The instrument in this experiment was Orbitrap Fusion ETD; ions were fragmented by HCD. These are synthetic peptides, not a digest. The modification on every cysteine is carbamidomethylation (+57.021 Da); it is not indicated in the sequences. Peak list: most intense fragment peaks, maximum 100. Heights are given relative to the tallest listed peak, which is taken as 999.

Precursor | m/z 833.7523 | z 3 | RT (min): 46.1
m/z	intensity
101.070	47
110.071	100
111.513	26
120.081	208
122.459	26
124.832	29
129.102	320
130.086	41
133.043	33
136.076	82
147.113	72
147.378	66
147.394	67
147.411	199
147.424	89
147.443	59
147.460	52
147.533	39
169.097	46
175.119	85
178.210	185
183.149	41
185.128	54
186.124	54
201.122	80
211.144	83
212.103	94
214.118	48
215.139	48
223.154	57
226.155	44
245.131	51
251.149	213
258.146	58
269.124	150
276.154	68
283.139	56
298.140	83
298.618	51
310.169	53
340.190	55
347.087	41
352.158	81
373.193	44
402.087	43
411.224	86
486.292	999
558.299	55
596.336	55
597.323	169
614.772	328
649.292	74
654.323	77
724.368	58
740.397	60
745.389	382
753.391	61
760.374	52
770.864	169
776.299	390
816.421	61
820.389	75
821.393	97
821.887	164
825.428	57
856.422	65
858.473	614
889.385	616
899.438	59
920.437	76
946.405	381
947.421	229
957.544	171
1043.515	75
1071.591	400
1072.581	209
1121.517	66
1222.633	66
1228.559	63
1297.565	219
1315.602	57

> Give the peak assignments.
147.11 (y1) | 276.15 (y2) | 486.29 (y4) | 745.39 (y6) | 373.19 (y6++) | 858.47 (y7) | 957.54 (y8) | 1071.59 (y9) | 251.15 (b2) | 776.30 (b6) | 889.39 (b7) | 946.41 (b8) | 1228.56 (b11) | 614.77 (b11++) | 821.39 (b15++) | 129.10 (y1-H2O) | 130.09 (y1-NH3) | 258.15 (y2-H2O) | 596.34 (y5-H2O) | 597.32 (y5-NH3) | 1297.57 (b12-H2O) | 649.29 (b12-H2O++) | 223.15 (a2) | 183.15 (internal PL-CO) | 186.12 (internal NV-CO) | 201.12 (internal LS) | 211.14 (internal PL) | 212.10 (internal PN) | 214.12 (internal NV) | 245.13 (internal IM) | 269.12 (internal GPN) | 283.14 (internal PNA) | 340.19 (internal PLE) | 101.07 (imm Q) | 110.07 (imm H) | 133.04 (imm C(cam)) | 136.08 (imm Y) | 821.89 (b15++ isotope) | 947.42 (b8 isotope) | 1072.58 (y9 isotope)

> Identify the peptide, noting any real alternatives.
HLSDYCIGPNASINVIMQPLEK
Match confidence: 99%

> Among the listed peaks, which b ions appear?
b2, b6, b7, b8, b11 and b15.

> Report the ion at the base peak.
Peak at m/z 486.292, assigned y4: the last 4 residues (PLEK), charge 1+.